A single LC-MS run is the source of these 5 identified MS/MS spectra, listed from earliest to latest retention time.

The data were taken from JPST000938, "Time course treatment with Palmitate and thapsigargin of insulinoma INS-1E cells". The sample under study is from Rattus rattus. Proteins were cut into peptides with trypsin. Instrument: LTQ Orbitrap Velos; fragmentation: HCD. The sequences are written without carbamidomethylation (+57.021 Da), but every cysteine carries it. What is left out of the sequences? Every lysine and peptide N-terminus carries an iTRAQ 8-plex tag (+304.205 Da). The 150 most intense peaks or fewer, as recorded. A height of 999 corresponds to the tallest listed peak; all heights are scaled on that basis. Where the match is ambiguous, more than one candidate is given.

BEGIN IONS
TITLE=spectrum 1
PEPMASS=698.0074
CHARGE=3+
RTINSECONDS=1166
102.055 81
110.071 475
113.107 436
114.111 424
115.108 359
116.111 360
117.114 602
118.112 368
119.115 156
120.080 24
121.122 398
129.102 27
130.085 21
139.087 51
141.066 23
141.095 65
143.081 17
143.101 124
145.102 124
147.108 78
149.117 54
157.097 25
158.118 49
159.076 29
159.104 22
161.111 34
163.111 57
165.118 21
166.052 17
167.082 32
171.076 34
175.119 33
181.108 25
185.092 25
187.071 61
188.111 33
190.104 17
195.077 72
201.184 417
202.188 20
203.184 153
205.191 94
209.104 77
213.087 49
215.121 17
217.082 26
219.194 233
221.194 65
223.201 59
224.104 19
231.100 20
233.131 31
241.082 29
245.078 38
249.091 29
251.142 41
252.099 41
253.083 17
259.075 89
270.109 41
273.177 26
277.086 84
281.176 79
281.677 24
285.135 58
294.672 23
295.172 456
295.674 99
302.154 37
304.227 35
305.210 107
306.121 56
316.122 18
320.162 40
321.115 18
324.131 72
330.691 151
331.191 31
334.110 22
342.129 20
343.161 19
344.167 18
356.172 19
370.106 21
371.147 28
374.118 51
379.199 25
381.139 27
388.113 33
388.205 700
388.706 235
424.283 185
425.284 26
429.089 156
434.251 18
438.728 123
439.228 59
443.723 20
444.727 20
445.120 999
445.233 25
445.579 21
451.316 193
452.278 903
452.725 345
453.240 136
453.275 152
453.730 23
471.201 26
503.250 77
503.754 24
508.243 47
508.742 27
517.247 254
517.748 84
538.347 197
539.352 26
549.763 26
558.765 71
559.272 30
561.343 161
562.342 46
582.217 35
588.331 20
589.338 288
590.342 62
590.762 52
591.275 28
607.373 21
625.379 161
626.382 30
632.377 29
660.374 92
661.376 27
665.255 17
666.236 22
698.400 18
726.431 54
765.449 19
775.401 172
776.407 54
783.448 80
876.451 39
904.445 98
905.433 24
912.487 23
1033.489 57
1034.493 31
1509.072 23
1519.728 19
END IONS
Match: FHADEEM[Oxidation]EGTSSK
ID confidence: 0.99
Explained intensity: 67%
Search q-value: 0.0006
Precursor neutral mass: 2091.000 Da
Peaks accounted for: y1 (451.316); y2 (538.347); y3 (625.379); y4 (726.431); y5 (783.448); y6 (912.487); b1 (452.278); b2 (589.338); b2(2+) (295.172); b3 (660.374); b3(2+) (330.691); b4 (775.401); b4(2+) (388.205); b5 (904.445); b5(2+) (452.725); b6 (1033.489); b6(2+) (517.247); b7(2+) (590.762); y3-H2O (607.373); b4-H2O(2+) (379.199); b5-H2O(2+) (443.723); b6-H2O(2+) (508.243); a1 (424.283); a2 (561.343); a3 (632.377); a5 (876.451); GT-H2O internal (141.066); GT internal (159.076); HA-CO internal (181.108); AD internal (187.071); HA internal (209.104); DE-CO internal (217.082); DE internal (245.078); EM[Oxidation]-CO internal (249.091); EM[Oxidation]-H2O internal (259.075); EM[Oxidation] internal (277.086); HAD internal (324.131); M[Oxidation]EG internal (334.110); DEE internal (374.118); immonium E (102.055); immonium H (110.071); tag ion (305.210); reporter (113.107); reporter (114.111); reporter (115.108); reporter (116.111); reporter (117.114); reporter (118.112); reporter (119.115); reporter (121.122); b2(2+) 13C (295.674); b3(2+) 13C (331.191); b4(2+) 13C (388.706); a1 13C (425.284); b1 13C (453.275); b6-H2O(2+) 13C (508.742); b6(2+) 13C (517.748); y2 13C (539.352); a2 13C (562.342); b2 13C (590.342); y3 13C (626.382); b3 13C (661.376); b4 13C (776.407); b5 13C (905.433); b6 13C (1034.493)

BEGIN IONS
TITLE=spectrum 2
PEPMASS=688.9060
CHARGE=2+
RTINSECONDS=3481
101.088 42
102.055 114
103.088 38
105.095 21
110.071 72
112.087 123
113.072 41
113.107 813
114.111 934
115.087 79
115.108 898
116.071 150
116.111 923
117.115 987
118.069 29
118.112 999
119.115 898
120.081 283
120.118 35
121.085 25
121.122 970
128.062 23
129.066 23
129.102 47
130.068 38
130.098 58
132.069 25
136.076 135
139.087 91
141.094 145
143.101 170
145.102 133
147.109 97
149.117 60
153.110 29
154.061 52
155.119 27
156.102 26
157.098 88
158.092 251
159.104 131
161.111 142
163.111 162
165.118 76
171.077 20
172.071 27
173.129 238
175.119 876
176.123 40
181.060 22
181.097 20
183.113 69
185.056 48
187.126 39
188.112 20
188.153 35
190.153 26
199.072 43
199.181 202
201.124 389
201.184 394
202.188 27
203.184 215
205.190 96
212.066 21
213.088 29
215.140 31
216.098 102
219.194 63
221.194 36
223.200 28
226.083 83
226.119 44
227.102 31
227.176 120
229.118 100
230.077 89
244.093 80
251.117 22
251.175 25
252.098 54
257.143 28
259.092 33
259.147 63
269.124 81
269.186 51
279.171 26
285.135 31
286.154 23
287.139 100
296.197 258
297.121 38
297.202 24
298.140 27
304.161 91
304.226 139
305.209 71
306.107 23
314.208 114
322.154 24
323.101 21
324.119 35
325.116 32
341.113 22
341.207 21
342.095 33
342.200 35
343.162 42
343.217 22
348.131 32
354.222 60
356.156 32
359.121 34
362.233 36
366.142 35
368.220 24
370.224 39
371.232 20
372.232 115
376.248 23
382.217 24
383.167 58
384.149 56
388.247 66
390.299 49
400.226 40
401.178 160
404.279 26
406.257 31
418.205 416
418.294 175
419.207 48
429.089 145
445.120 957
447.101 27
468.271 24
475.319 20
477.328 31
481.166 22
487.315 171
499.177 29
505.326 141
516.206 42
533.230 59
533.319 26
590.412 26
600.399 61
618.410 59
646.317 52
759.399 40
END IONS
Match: LSLLLDNER
ID confidence: 0.99
Explained intensity: 58%
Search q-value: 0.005
Protein: Vacuolar protein sorting-associated protein 54 (Vps54, Q9JMK8)
Precursor neutral mass: 1375.797 Da
Peaks accounted for: y1 (175.119); y2 (304.161); y3 (418.205); y4 (533.230); y5 (646.317); y6 (759.399); b1 (418.294); b2 (505.326); b3 (618.410); y1-NH3 (158.092); y2-H2O (286.154); y2-NH3 (287.139); y3-NH3 (401.178); y4-NH3 (516.206); b2-H2O (487.315); b3-H2O (600.399); a1 (390.299); a2 (477.328); a3 (590.412); SLL-H2O internal (296.197); SLL internal (314.208); DNE-H2O internal (341.113); LLD internal (342.200); LDN internal (343.162); DNE internal (359.121); immonium E (102.055); immonium R-NH3 (112.087); tag ion (305.209); reporter (113.107); reporter (114.111); reporter (115.108); reporter (116.111); reporter (117.115); reporter (118.112); reporter (119.115); reporter (120.118); reporter (121.122); y1 13C (176.123); SLL-H2O internal 13C (297.202); y3 13C (419.207)

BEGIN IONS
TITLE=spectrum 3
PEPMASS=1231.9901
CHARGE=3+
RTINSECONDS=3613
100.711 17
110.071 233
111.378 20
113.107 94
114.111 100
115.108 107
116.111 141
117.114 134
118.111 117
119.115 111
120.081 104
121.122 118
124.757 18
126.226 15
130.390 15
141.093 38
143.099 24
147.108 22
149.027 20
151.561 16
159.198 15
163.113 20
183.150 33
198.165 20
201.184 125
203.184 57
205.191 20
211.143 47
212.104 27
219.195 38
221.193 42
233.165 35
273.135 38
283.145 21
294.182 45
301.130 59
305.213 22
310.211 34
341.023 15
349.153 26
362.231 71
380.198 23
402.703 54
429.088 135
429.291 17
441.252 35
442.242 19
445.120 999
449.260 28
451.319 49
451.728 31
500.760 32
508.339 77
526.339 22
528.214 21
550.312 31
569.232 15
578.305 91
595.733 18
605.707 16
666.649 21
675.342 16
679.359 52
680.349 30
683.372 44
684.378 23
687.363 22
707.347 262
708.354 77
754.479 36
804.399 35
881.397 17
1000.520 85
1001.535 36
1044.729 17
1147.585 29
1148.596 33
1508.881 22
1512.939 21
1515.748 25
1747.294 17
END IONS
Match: GSEEPPVFLEIHYTGSPNATEAPLVFVGK
ID confidence: 0.90
Explained intensity: 48%
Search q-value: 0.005
Protein: Cytosol aminopeptidase (Lap3, Q68FS4)
Precursor neutral mass: 3692.948 Da
Peaks accounted for: y1 (451.319); y2 (508.339); y4 (754.479); b1 (362.231); b2 (449.260); b3 (578.305); b4 (707.347); b5 (804.399); b7 (1000.520); b8 (1147.585); a3 (550.312); a4 (679.359); PPV internal (294.182); PLV internal (310.211); PPVF internal (441.252); PPVFLE internal (683.372); immonium H (110.071); tag ion (305.213); reporter (113.107); reporter (114.111); reporter (115.108); reporter (116.111); reporter (117.114); reporter (118.111); reporter (119.115); reporter (121.122); PPVFLE internal 13C (684.378); b4 13C (708.354); b7 13C (1001.535); b8 13C (1148.596)

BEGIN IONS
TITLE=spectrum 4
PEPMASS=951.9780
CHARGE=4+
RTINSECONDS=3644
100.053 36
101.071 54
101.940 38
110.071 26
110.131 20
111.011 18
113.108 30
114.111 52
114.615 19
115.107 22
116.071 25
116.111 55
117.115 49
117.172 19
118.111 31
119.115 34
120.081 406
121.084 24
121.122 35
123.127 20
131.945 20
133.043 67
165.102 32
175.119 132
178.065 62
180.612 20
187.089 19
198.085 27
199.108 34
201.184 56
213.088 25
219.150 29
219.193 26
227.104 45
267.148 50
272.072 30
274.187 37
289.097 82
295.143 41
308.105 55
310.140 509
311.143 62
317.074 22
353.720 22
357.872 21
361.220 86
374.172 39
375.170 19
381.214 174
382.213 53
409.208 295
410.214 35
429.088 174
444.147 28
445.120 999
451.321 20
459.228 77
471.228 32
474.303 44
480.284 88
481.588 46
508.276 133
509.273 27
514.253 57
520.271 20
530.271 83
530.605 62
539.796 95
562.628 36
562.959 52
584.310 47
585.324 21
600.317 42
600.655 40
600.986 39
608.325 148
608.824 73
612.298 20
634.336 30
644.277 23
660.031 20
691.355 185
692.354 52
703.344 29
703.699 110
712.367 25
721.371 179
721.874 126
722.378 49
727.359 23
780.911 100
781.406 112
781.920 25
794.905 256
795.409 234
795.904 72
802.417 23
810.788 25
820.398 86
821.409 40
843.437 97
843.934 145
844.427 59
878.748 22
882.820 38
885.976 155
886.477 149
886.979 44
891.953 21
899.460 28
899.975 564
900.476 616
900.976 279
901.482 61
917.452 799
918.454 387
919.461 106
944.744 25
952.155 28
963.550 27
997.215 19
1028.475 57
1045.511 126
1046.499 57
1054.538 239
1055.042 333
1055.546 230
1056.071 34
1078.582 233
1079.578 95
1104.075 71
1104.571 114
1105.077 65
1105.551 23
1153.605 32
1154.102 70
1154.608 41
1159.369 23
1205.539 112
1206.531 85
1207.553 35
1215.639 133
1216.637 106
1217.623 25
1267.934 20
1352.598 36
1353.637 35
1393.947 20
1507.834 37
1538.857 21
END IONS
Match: RYPLEDHPEFPLPPDVVFFCQPEGCLSVR
ID confidence: 0.99
Explained intensity: 72%
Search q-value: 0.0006
Protein: MAP kinase-activating death domain protein (Madd, O08873)
Precursor neutral mass: 3803.883 Da
Peaks accounted for: y1 (175.119); y2 (274.187); y3 (361.220); y4 (474.303); y5 (634.336); y6 (691.355); y7 (820.398); y8 (917.452); y8(2+) (459.228); y9 (1045.511); y10 (1205.539); y11 (1352.598); b5 (963.550); b6 (1078.582); b6(2+) (539.796); b7 (1215.639); b7(2+) (608.325); b9(2+) (721.371); b10(2+) (794.905); b10(3+) (530.271); b11(2+) (843.437); b11(3+) (562.628); b12(2+) (899.975); b12(3+) (600.317); b15(2+) (1054.538); b16(2+) (1104.075); b17(2+) (1153.605); y9-NH3 (1028.475); y9-H2O(2+) (514.253); b9-H2O(2+) (712.367); PE-CO internal (199.108); PD internal (213.088); PE internal (227.104); FF-CO internal (267.148); CQ internal (289.097); FF internal (295.143); FC internal (308.105); PPD internal (310.140); PEF internal (374.172); PPDV internal (409.208); PEGC internal (444.147); PEFP internal (471.228); PPDVV internal (508.276); PLPPD internal (520.271); PEFPL internal (584.310); PEGCLS internal (644.277); immonium Q (101.071); immonium H (110.071); immonium C(cam) (133.043); reporter (113.108); reporter (114.111); reporter (115.107); reporter (116.111); reporter (117.115); reporter (118.111); reporter (119.115); reporter (121.122); PPD internal 13C (311.143); PEF internal 13C (375.170); PPDV internal 13C (410.214); PPDVV internal 13C (509.273); b10(3+) 13C (530.605); b11(3+) 13C (562.959); PEFPL internal 13C (585.324); b12(3+) 13C (600.655); b12(3+) 13C2 (600.986); b7(2+) 13C (608.824); y6 13C (692.354); b9(2+) 13C (721.874); b9(2+) 13C2 (722.378); b10(2+) 13C (795.409); b10(2+) 13C2 (795.904); y7 13C (821.409); b11(2+) 13C (843.934); b11(2+) 13C2 (844.427); b12(2+) 13C (900.476); b12(2+) 13C2 (900.976); b12(2+) 13C3 (901.482); y8 13C (918.454); y8 13C2 (919.461); y9 13C (1046.499); b15(2+) 13C (1055.042); b15(2+) 13C2 (1055.546); b6 13C (1079.578); b16(2+) 13C (1104.571); b16(2+) 13C2 (1105.077); b17(2+) 13C (1154.102); b17(2+) 13C2 (1154.608); y10 13C (1206.531); y10 13C2 (1207.553); b7 13C (1216.637); b7 13C2 (1217.623)

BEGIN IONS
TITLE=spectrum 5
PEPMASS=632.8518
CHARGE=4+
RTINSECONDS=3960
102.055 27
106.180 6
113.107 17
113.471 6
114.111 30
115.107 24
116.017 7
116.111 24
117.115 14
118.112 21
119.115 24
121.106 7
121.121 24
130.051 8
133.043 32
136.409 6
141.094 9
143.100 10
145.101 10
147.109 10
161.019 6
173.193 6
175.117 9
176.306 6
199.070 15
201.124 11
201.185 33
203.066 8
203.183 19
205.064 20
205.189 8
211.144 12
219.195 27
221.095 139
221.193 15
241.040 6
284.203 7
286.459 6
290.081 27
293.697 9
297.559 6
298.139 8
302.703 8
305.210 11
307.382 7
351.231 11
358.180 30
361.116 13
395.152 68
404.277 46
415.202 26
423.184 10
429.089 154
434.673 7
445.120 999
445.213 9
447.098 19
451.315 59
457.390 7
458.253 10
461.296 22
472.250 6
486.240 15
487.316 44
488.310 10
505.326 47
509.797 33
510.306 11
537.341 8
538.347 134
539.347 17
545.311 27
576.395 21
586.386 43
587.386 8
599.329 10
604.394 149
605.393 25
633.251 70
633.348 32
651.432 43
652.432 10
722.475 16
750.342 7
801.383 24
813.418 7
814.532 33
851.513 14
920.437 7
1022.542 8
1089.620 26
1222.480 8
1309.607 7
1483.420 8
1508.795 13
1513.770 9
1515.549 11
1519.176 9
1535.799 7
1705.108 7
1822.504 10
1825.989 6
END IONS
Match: VTVPLM[Oxidation]GAISDLCEALSK
ID confidence: 0.99
Explained intensity: 33%
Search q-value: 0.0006
Protein: Ubiquitin carboxyl-terminal hydrolase 4 (Usp4, B2GUZ1)
Precursor neutral mass: 2527.378 Da
Peaks accounted for: y1 (451.315); y2 (538.347); y3 (651.432); y4 (722.475); y5 (851.513); b1 (404.277); b2 (505.326); b3 (604.394); b5 (814.532); b8 (1089.620); b2-H2O (487.316); b3-H2O (586.386); a3 (576.395); PLM[Oxidation] internal (358.180); CEA internal (361.116); PLM[Oxidation]G internal (415.202); PLM[Oxidation]GA internal (486.240); immonium E (102.055); immonium C(cam) (133.043); tag ion (305.210); reporter (113.107); reporter (114.111); reporter (115.107); reporter (116.111); reporter (117.115); reporter (118.112); reporter (119.115); reporter (121.106); reporter (121.121); y2 13C (539.347); b3-H2O 13C (587.386); b3 13C (605.393); y3 13C (652.432)